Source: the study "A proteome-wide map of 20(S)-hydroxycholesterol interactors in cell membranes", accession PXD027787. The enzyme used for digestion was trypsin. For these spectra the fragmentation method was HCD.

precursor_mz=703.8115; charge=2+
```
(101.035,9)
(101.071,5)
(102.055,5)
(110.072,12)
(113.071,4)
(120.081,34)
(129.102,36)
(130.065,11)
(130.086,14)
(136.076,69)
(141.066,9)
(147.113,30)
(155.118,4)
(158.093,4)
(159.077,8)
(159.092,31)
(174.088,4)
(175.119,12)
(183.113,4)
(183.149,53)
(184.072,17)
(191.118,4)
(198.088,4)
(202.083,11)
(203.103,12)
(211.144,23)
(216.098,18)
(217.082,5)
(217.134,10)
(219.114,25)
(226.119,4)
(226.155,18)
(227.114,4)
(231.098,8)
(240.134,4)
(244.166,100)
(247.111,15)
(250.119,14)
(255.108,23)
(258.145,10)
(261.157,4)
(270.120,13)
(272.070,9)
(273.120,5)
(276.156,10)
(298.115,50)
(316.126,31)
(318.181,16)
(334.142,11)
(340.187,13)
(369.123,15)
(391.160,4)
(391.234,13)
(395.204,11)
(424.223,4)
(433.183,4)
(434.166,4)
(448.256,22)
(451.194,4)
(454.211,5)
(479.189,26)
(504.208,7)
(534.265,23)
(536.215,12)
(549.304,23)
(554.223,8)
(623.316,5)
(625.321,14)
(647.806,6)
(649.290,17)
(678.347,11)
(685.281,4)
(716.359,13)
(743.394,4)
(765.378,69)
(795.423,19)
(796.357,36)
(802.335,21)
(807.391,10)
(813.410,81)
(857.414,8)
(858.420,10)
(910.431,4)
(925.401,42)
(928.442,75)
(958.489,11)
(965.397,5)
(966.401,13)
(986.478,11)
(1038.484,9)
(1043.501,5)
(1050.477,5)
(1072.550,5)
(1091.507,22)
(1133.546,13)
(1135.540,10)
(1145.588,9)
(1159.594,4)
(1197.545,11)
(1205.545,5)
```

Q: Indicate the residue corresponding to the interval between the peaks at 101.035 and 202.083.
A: The gap equals 101.048 and corresponds to threonine (T), which has a residue mass of 101.048.

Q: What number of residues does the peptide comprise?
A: Residue count: 12.

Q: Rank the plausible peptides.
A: (carb)-GTNYYSETGFPK
Assignment confidence: 85%
Close rivals: none of these (15%)

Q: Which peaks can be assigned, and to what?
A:
y1+ 147.11
y2+ 244.17
y3+ 391.23
y4+ 448.26
y5+ 549.30
y6+ 678.35
y7+ 765.38
y8+ 928.44
y9+ 1091.51
y10+ 1205.55
b1+ 101.04
b2+ 202.08
b3+ 316.13
b4+ 479.19
y1-H2O+ 129.10
y1-NH3+ 130.09
y2-H2O+ 226.16
y8-H2O+ 910.43
b2-H2O+ 184.07
b3-H2O+ 298.12
a2+ 174.09
a4+ 451.19
Imm-E 102.06
Imm-F 120.08
Imm-Y 136.08

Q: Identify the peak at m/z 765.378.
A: Peak at m/z 765.378, assigned y7+: the last 7 residues (SETGFPK), charge 1+.

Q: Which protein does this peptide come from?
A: Tetraspanin-6 (Tspan6, O70401), residues 164 to 175.

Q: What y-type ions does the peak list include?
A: y1, y2, y3, y4, y5, y6, y7, y8, y9 and y10.